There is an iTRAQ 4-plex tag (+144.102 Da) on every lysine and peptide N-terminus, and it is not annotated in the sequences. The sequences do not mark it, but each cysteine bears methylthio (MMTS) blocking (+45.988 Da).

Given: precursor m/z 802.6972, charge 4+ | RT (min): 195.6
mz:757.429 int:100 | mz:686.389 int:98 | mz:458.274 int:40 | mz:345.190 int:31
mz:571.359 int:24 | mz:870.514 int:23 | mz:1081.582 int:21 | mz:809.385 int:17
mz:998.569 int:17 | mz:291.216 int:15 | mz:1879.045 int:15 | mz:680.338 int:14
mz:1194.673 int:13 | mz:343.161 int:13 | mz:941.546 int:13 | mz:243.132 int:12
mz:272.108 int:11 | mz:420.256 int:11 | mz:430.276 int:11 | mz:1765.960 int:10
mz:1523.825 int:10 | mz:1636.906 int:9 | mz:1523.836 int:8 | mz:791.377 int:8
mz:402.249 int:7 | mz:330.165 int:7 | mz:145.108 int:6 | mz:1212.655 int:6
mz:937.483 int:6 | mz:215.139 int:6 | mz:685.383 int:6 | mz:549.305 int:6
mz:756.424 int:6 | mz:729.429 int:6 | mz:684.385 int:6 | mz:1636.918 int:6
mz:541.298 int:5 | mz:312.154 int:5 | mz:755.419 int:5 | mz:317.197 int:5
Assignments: 145.108 (tag ion) | 291.216 (y1) | 317.197 (a2) | 330.165 (internal ELS) | 345.190 (b2) | 402.249 (y2-H2O) | 420.256 (y2) | 430.276 (a3) | 458.274 (b3) | 541.298 (y6^2+) | 549.305 (y3) | 571.359 (b4) | 680.338 (y4) | 686.389 (b5) | 729.429 (a6) | 756.424 (y17^3+) | 757.429 (b6) | 791.377 (y5-H2O) | 809.385 (y5) | 870.514 (b7) | 941.546 (b8) | 998.569 (b9) | 1081.582 (y6) | 1194.673 (y7) | 1212.655 (b11-H2O) | 1523.825 (y10) | 1636.906 (y11) | 1765.960 (y12) | 1879.045 (y13)
Interpretation: AEILDAIAGMTVLELSELIKEMEEK
Estimated confidence: confident, 99%
Competing matches: none
Source protein: Large ribosomal subunit protein bL12 (rplL, B5ELX1) | Observed mass: 3206.760 Da

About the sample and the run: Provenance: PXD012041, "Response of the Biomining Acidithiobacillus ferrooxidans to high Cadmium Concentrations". The sample analysed here came from Acidithiobacillus ferrooxidans ATCC 53993. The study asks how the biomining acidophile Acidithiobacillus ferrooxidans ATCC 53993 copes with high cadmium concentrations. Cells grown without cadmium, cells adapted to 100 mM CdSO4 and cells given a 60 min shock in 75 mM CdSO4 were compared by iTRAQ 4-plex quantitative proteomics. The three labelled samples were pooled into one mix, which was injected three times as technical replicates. Sample details: strain: ATCC 53993; material: cells; itraq mix: control (114), adapted to 100 mM CdSO4 (115), 60 min shock in 75 mM CdSO4 (116). Proteolysis was carried out with trypsin. Measured on TripleTOF 5600.